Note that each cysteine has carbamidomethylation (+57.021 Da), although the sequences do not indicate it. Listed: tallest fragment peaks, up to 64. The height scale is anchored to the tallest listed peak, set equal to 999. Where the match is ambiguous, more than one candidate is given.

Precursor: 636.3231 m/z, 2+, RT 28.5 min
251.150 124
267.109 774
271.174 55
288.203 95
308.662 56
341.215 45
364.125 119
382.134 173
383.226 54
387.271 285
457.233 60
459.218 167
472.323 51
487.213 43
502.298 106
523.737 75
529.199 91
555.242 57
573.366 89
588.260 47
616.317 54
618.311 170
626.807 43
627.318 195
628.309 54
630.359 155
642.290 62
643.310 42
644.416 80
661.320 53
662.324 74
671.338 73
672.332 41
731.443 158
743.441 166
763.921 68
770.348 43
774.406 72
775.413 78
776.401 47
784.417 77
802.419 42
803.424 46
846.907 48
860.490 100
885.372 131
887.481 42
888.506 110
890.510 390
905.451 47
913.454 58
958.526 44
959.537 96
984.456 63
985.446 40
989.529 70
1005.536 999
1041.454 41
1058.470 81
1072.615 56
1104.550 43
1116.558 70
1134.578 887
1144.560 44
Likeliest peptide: HEDFLQDVLR [almost certain, 99%]
Mods: none | Formula: C56H86N16O18 | Calculated monoisotopic mass: 1270.6306 Da | Bonds covered: 8 of 9 | Neutral mass: 1270.632 Da
Labelled peaks: 1005.536 is y8, 1134.578 is y9, 267.109 is b2, 890.510 is y7, 387.271 is y3, 627.318 is p-H2O^2, 382.134 is b3, 743.441 is y6, 630.359 is y5, 885.372 is b7, 364.125 is b3-H2O, 502.298 is y4, 288.203 is y2, 529.199 is b4, 1116.558 is y9-H2O, 642.290 is b5, 271.174 is y2-NH3, 770.348 is b6
Probable co-eluting peptide: HILHDWDEESATAILR (3+, m/z 635.99): 251.150 is b2, 472.323 is y4, 616.317 is b5, 731.443 is y7, 989.529 is y9, 1104.550 is y10

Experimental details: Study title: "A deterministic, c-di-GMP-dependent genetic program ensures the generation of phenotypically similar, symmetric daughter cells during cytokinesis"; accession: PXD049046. Source organism: Myxococcus xanthus. Sample details: material: cells; treatment: biotin 100 µM and cephalexin 35 µg/ml; time: 4 h; medium: 1% CTT liquid medium; extract: streptavidin enrichment of biotinylated proteins, on-bead tryptic digest. Cleavage enzyme: trypsin. Instrument: Orbitrap Exploris 480, HCD.